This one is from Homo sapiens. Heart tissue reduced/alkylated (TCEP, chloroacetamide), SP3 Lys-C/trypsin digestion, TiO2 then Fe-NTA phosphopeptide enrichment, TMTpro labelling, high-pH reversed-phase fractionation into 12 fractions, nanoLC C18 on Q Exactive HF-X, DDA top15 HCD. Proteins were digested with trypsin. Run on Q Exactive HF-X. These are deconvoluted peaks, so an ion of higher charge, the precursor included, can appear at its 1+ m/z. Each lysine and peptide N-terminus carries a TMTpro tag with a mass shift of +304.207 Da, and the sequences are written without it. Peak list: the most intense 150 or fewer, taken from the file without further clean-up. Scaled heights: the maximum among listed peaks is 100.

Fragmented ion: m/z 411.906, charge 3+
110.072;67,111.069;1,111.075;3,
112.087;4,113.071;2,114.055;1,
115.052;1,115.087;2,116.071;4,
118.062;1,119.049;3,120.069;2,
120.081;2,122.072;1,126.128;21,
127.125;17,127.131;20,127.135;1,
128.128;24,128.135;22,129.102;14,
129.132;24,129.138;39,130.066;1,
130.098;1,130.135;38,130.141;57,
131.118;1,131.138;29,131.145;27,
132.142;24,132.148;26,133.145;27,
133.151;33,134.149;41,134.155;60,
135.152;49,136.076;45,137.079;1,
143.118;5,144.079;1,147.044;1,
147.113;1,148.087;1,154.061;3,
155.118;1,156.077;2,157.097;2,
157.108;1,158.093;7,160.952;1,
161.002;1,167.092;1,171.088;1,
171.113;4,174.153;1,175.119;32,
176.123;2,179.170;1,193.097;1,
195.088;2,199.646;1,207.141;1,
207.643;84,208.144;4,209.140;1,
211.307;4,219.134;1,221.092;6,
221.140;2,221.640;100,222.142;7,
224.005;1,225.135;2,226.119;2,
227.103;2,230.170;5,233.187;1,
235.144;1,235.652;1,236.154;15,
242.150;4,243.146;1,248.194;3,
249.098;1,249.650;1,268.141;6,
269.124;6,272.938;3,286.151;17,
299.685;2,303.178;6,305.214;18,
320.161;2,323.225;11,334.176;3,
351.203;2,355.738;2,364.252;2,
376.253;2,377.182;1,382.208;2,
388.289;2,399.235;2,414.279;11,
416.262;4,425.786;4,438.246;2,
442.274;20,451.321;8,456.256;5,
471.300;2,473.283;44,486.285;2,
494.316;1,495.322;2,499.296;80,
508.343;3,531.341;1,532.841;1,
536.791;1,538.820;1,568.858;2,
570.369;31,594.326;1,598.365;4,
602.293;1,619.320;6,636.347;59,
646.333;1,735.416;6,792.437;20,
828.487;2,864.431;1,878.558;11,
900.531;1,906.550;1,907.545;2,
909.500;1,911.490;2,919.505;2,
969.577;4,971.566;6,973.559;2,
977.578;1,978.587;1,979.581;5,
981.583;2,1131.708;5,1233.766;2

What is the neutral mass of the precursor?
Take the m/z, subtract 1.00728, multiply what remains by 3, and you get 1232.696 Da.

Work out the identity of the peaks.
| m/z | ion |
|---|---|
| 110.072 | imm H |
| 111.075 | imm H iso1 |
| 112.087 | imm R-NH3 |
| 126.128 | reporter |
| 127.125 | reporter |
| 127.131 | reporter |
| 127.135 | reporter |
| 128.128 | reporter |
| 128.135 | reporter |
| 129.102 | GV-CO internal |
| 129.132 | reporter |
| 129.138 | reporter |
| 130.135 | reporter |
| 130.141 | reporter |
| 131.138 | reporter |
| 131.145 | reporter |
| 132.142 | reporter |
| 132.148 | reporter |
| 133.145 | reporter |
| 133.151 | reporter |
| 134.149 | reporter |
| 134.155 | reporter |
| 135.152 | reporter |
| 136.076 | imm Y |
| 137.079 | imm Y iso1 |
| 143.118 | GL-CO internal |
| 157.097 | GV internal |
| 157.108 | y1-H2O |
| 158.093 | y1-NH3 |
| 171.113 | GL internal |
| 175.119 | y1 |
| 176.123 | y1 iso1 |
| 193.097 | YG-CO internal |
| 221.092 | YG internal |
| 221.640 | b1^2 |
| 222.142 | b1^2 iso1 |
| 242.150 | LQ internal |
| 286.151 | y2-NH3 |
| 299.685 | b3^2 |
| 303.178 | y2 |
| 305.214 | cleaved tag |
| 320.161 | GVY internal |
| 334.176 | YGL internal |
| 377.182 | GVYG internal |
| 399.235 | y3-NH3 |
| 414.279 | a1 |
| 416.262 | y3 |
| 442.274 | b1 |
| 456.256 | y4-NH3 |
| 471.300 | a2 |
| 473.283 | y4 |
| 499.296 | b2 |
| 570.369 | a3 |
| 598.365 | b3 |
| 619.320 | y5-NH3 |
| 636.347 | y5 |
| 735.416 | y6 |
| 792.437 | y7 |

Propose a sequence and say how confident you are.
HGVYGLQR (99%)

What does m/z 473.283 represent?
m/z 473.283 is due to y4, that is, the last 4 residues (GLQR), charge 1+.

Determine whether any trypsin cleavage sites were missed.
Zero.

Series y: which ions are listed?
y1, y2, y3, y4, y5, y6 and y7.

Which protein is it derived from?
Tripartite motif-containing protein 54 (TRIM54, Q9BYV2), residues 90 to 97; number of other genes with the same peptide: 2.